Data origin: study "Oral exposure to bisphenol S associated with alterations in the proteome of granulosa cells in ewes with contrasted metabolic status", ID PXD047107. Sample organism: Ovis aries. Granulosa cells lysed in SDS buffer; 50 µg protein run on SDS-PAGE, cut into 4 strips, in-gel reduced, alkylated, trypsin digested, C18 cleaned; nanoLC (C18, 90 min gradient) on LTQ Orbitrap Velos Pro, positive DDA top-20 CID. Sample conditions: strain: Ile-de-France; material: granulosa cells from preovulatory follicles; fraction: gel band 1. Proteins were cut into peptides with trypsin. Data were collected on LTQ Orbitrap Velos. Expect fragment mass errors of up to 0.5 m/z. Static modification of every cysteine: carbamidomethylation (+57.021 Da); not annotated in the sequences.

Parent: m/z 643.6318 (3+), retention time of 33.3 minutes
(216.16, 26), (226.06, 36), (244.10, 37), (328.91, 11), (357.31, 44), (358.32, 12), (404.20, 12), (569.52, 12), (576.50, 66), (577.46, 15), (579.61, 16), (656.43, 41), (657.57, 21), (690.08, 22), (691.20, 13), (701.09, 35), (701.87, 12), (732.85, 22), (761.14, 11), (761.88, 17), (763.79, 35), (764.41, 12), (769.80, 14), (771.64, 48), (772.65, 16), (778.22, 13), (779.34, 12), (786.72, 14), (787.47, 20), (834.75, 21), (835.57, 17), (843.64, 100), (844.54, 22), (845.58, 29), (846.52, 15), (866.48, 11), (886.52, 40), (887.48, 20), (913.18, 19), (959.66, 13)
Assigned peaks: 843.64 y14²⁺ or b14²⁺; 576.50 y10²⁺; 771.64 y7; 357.31 y3; 656.43 y6; 886.52 y8; 244.10 b2; 763.79 y13²⁺; 216.16 a2; 690.08 y12²⁺; 657.57 y6 iso1; 772.65 y7 iso1; 569.52 y5; 358.32 y3 iso1; 404.20 b3; 328.91 y6²⁺
Candidate sequences:
1) NECFLNHKDDSPDLPK [high, 99%]
Modified residues: only the fixed ones; Formula: C82H125N23O29S; Share of listed intensity explained: 56%; Precursor neutral mass: 1927.874 Da; Order not fixed by the main ion series: N1-E2, L5-N6, H7-K8, P12-D13, L14-K16